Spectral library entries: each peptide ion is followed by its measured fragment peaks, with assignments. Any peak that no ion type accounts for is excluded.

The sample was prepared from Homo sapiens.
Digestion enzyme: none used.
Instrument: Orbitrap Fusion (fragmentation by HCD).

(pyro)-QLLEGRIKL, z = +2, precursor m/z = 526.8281
84.044 61 a1
84.080 283 imm K-NH3
86.096 999 imm L/I
101.071 17 imm Q
102.055 64 imm E
112.087 26 imm R-NH3
132.102 63 y1
197.128 131 a2
199.180 67 int(LL-CO)
214.130 32 int(GR)
215.139 44 int(LE-CO)
225.123 23 b2
227.175 80 int(LL)
242.186 31 y2-H2O
243.134 71 int(LE)
243.171 15 y2-NH3
260.197 80 y2
293.705 14 y5²⁺
310.213 30 a3
338.208 72 b3
343.173 46 int(EGR)
349.221 34 y6-H2O²⁺
358.227 29 y6²⁺
373.280 15 y3
414.769 61 y7²⁺
455.309 169 int(GRIK)
456.256 23 int(LEGR)
517.821 34 p-H2O²⁺
569.378 21 y5-NH3
586.404 319 y5
652.378 18 a6
680.373 92 b6
697.436 81 y6-H2O
715.447 351 y6
765.462 65 a7
793.457 84 b7
828.530 90 y7
921.553 73 b8
Est. probability: 0.99